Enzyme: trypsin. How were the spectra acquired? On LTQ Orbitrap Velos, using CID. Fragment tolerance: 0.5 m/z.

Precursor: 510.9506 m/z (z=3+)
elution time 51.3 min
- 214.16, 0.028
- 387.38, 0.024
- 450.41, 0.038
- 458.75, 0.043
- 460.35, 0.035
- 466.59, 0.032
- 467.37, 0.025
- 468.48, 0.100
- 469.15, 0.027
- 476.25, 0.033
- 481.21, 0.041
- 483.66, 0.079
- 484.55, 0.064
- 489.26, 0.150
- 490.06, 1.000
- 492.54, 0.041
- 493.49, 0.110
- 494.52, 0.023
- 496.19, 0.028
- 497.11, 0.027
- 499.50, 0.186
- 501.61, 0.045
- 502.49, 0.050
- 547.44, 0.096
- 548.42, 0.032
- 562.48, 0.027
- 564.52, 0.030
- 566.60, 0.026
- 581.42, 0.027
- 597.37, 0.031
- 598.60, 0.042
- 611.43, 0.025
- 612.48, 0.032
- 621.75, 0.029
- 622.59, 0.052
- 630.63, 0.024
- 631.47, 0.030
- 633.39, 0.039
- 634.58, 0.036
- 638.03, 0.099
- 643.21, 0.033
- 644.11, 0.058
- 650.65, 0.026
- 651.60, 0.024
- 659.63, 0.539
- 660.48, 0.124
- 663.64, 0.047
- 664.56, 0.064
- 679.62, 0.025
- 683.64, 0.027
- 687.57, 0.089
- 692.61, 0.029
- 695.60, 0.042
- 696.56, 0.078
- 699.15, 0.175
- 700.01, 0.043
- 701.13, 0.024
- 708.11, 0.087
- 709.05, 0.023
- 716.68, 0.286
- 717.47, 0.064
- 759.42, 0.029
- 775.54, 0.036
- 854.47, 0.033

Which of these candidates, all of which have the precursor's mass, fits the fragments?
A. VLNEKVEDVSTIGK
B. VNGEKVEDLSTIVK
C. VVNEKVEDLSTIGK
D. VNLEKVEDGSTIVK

B

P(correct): 99%
Explained peaks: b2+ = 214.16 | y4+ = 460.35 | y5+ = 547.44 | y5+ isotope = 548.42 | y12++ = 659.63 | y13++ = 716.68 | y7+ = 775.54